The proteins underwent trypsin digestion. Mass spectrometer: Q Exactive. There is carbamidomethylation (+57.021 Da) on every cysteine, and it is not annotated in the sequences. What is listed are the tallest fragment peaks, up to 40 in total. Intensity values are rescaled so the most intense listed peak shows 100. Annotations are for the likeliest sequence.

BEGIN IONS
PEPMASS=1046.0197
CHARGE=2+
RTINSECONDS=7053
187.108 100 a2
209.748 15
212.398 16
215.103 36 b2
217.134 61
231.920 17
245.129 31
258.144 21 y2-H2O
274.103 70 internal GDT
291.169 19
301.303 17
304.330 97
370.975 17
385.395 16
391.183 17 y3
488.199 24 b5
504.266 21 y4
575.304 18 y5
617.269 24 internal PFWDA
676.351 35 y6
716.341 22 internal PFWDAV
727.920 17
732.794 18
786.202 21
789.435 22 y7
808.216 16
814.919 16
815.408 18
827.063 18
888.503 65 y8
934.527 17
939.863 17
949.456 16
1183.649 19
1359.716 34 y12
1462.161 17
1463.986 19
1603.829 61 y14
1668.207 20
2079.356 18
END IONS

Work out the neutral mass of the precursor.
By the relation M = (m/z − 1.00728) × 2, M is 2090.025 Da.

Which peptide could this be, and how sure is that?
DVGDTPFWDAVVITALDEK (very strong, 99%)

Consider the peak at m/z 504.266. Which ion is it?
That's y4 at m/z 504.266, in other words the last 4 residues (LDEK), charge 1+.

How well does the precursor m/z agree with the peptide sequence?
The m/z should be 1046.0177 in theory, so the error is +1.9 ppm.

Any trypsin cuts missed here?
No.

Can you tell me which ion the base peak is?
Identity of m/z 187.108: a2 - the first 2 residues (DV), charge 1+, minus CO.